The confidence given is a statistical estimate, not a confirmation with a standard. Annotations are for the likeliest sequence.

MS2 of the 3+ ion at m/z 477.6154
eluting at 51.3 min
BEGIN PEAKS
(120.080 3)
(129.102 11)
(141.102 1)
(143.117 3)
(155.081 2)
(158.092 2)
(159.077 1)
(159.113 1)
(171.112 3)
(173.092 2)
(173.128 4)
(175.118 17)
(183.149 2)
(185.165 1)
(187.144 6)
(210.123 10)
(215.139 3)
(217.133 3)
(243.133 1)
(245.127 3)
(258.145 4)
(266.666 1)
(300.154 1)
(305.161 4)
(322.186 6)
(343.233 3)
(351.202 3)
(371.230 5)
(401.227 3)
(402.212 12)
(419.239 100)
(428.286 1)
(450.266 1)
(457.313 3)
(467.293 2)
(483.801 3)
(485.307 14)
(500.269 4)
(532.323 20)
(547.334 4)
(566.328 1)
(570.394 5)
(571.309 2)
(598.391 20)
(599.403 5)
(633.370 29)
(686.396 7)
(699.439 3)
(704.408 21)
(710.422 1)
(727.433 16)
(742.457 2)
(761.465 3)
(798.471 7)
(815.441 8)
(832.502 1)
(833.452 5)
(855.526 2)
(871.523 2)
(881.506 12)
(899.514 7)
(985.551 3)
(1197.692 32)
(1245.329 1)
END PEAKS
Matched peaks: {"immonium F": 120.080, "internal LG-28": 143.117, "internal AT-18": 155.081, "y1-17": 158.092, "internal LG": 171.112, "internal AT": 173.092, "y1": 175.118, "internal TL-28": 187.144, "y3^2": 210.123, "internal TL": 215.139, "internal PF-28": 217.133, "internal LE": 243.133, "internal PF": 245.127, "internal SLG": 258.145, "y4^2": 266.666, "internal GLE": 300.154, "y2-17": 305.161, "y2": 322.186, "internal SLGL": 371.230, "y3-18": 401.227, "y3-17": 402.212, "y3": 419.239, "b4": 428.286, "b9^2": 450.266, "a5": 457.313, "b5-18": 467.293, "b5": 485.307, "y4": 532.323, "a6": 570.394, "b6": 598.391, "y5": 633.370, "y6-18": 686.396, "a7": 699.439, "y6": 704.408, "b7": 727.433, "b8": 798.471, "y7-18": 815.441, "y7": 833.452, "a9": 871.523, "b9-18": 881.506, "b9": 899.514, "y9-18": 985.551}
Putative peptide: KVSLGLEATLPFR, secure, 99%
Mods: none; Elemental formula: C66H111N17O18; Monoisotopic mass: 1429.8293 Da; Share of listed intensity explained: 81%; Bonds covered: 9 of 12; Species: Homo sapiens; Residues the ladder does not order: K1-L4

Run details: Species: Homo sapiens. Protein digestion was performed with trypsin. Fragmentation mode: HCD.